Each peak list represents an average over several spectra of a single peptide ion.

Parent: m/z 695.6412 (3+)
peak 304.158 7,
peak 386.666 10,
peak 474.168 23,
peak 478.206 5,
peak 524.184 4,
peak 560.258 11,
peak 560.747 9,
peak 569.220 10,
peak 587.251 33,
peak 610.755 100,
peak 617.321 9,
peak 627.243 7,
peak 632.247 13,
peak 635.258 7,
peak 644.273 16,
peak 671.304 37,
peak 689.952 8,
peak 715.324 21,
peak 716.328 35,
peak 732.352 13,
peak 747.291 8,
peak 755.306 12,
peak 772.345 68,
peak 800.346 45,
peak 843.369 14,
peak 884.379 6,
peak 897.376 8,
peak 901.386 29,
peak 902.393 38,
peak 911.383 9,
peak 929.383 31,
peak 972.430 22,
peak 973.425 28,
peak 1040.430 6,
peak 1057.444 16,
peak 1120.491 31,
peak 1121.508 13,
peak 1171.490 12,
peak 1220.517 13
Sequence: C[Carbamidomethyl]AQNIGQAANQEEGFYER (confident)
Chemical formula: C86H129N27O32S
Calculated mass: 2083.9018 Da
Share of listed intensity explained: 36%
Bond coverage: 10 of 17
Order taken from the database: C1-N4, Q7-A8, G14-Y16, E17-R18
Identified fragments: 304.16 -> y2 +ER | 671.30 -> y5 +GFY | 800.35 -> y6 +E | 929.38 -> y7 +E | 1057.44 -> y8 +Q | 1171.49 -> y9 +N | 474.17 -> b4 | 587.25 -> b5 +I | 644.27 -> b6 +G | 843.37 -> b8 +QA | 911.38 -> y7-H2O | 1040.43 -> y8-NH3 | 627.24 -> b6-NH3 | 755.31 -> b7-NH3 | 897.38 -> b9-NH3 | 689.95 -> prec-NH3+++

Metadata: Source organism: Zea mays. MS/MS fragmentation: CID.